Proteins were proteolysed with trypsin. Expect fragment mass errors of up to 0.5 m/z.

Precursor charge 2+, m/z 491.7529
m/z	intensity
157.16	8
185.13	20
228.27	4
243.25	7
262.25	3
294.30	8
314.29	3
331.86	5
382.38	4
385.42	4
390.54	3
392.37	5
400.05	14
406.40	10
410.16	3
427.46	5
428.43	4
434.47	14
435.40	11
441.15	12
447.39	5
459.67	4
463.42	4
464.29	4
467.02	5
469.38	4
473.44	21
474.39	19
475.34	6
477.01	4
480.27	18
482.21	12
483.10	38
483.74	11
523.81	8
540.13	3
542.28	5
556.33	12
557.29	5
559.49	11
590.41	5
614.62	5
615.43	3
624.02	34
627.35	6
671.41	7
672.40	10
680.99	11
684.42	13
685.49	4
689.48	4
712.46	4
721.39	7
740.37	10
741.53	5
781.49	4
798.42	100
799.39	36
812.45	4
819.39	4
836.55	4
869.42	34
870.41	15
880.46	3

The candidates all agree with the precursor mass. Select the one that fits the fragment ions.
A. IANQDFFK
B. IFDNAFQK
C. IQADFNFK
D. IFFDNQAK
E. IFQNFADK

The answer is A. Matched b and y ions: 13 for A, 3 for B, 7 for C, 3 for D and 6 for E.

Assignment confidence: firm
Fragment annotation: 157.16 a_2 | 185.13 b_2 | 294.30 y_2 | 400.05 y_6(2+) | 410.16 b_4-NH3 | 441.15 y_3 | 483.10 p-H2O(2+) | 542.28 b_5 | 556.33 y_4 | 557.29 y_4 isotope | 671.41 b_6-H2O | 672.40 b_6-NH3 | 684.42 y_5 | 685.49 y_5 isotope | 689.48 b_6 | 781.49 y_6-NH3 | 798.42 y_6 | 799.39 y_6 isotope | 819.39 b_7-NH3 | 836.55 b_7 | 869.42 y_7 | 870.41 y_7 isotope